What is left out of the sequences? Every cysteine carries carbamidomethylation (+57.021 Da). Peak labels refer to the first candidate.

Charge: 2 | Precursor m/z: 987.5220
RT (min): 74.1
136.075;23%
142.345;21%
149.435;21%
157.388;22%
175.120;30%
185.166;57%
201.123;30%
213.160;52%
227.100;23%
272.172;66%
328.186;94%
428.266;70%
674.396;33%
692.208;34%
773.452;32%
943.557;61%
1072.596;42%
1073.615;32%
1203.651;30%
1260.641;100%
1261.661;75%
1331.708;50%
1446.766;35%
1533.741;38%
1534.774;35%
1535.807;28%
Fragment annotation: 175.120 -> y(1) +R | 272.172 -> y(2) +P | 428.266 -> y(4) +GV | 674.396 -> y(6) +FV | 773.452 -> y(7) +V | 943.557 -> y(9) +GI | 1072.596 -> y(10) +E | 1203.651 -> y(11) +M | 1331.708 -> y(13) +AG | 1446.766 -> y(14) +D | 213.160 -> b(2) +LV | 328.186 -> b(3) +D | 185.166 -> a(2) | 201.123 -> internal LS
ID: LVDLSDAGMEGIVFVGVPR - confident, 99%
Molecular formula: C88H144N22O27S
Calculated monoisotopic mass: 1973.0292 Da
Share of listed intensity explained: 60%
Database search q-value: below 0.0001
Residues the ladder does not order: L1-V2, L4-S5, A7-G8, G11-I12, F14-V15, G16-V17

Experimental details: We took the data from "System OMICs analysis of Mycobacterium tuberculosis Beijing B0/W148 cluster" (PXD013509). Species: Mycobacterium tuberculosis. Sample conditions: material: cells; medium: Middlebrook 7H9 with OADC; extract: whole-cell lysate, in-gel trypsin digest. The digest was prepared with trypsin. Instrument = Q Exactive.